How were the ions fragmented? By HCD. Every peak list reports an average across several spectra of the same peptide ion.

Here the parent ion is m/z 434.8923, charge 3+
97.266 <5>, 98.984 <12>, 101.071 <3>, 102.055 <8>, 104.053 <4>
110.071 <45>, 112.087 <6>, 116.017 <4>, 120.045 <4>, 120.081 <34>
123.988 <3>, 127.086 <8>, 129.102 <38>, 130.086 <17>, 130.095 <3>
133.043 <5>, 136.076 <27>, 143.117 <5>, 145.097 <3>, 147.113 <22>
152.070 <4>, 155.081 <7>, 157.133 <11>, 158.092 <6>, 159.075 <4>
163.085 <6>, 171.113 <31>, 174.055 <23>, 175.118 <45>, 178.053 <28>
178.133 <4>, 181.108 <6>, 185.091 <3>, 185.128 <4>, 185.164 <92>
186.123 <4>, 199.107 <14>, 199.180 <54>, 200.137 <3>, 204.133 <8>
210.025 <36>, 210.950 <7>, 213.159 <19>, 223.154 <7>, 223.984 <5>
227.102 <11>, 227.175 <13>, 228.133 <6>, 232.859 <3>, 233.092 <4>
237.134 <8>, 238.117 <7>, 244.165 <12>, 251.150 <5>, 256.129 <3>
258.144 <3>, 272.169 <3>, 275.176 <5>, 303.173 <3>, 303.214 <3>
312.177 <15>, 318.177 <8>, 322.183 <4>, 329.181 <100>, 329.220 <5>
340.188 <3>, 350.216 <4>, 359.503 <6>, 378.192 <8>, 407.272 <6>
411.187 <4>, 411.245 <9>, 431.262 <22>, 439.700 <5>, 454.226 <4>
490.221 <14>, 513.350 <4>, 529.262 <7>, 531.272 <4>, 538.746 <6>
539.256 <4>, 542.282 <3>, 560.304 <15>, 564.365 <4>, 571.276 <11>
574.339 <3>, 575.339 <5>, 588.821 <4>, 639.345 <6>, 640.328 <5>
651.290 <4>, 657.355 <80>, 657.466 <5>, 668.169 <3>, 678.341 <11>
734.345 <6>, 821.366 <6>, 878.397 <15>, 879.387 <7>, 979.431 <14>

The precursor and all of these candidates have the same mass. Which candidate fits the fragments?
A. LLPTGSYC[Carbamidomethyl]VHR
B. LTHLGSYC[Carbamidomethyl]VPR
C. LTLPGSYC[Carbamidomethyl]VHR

(A)
Series b and y, matched ions: 13 for A, 4 for B and 9 for C.

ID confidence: confident
Fragment matches:
110.071,immonium H
112.087,immonium R-NH3
133.043,immonium C(cam)
136.076,immonium Y
158.092,y1-NH3+
175.118,y1+
199.180,a2+
227.175,b2+
238.117,int(PTG-H2O)
256.129,int(PTG)
312.177,y2+
359.503,y9+++
407.272,b4-H2O+
411.187,y6++
411.245,y3+
439.700,y7++
490.221,y8++
538.746,y9++
539.256,y9++ M+1
571.276,y4+
734.345,y5+
821.366,y6+
878.397,y7+
879.387,y7+ M+1
979.431,y8+